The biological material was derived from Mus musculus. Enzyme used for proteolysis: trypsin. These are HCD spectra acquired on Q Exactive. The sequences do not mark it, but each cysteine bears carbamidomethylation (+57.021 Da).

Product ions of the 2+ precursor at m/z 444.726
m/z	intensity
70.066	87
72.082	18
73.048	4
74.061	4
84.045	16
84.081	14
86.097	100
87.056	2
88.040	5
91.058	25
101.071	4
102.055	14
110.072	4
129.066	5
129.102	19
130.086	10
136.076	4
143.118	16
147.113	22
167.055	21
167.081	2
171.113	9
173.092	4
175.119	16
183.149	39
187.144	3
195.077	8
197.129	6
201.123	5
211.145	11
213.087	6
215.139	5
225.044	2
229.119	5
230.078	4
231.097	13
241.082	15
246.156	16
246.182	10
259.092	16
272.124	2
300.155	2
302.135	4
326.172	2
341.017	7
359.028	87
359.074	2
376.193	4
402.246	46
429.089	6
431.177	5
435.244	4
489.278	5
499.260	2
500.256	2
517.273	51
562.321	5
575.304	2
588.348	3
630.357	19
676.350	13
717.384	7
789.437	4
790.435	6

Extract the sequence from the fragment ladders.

The precursor has m/z 444.726 and charge 2+, which gives a neutral mass of 887.437 Da.

y series, reading in from the C-terminus, initial value water plus a proton (19.018):
y1 175.119: +156.101 = R
y2 246.156: +71.037 = A
y? 402.246: +156.090 = a gap (could be R, or G + V, in either order)
y? 517.273: +115.027 = D
y? 630.357: +113.084 = L/I
Difference between MH+ and the last y ion: 258.09 = a mass that would fit E + E

That gives <gap 258.09>LD<gap 156.090>AR; these steps do not settle the rest. I and L are not distinguished.

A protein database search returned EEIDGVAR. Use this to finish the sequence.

258.09: EE, 258.085 by calculation
156.090: GV, 156.090 by calculation
Its calculated mass is 887.435 Da, and the precursor gives 887.437.

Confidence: confident
Assigned peaks:
- 175.119: y1+
- 246.156: y2+
- 402.246: y4+
- 517.273: y5+
- 630.357: y6+
- 259.092: b2+
- 499.260: y5-H2O+
- 241.082: b2-H2O+
- 102.055: a1+
- 231.097: a2+
- 272.124: internal DGV
- 72.082: immonium V
- 84.045: immonium E-H2O
- 86.097: immonium L/I
- 88.040: immonium D
Looks chimeric with: AVEVISNR (2+), giving b2+ 171.113, b3+ 300.155, y3+ 376.193, y4+ 489.278, y5+ 588.348, y6+ 717.384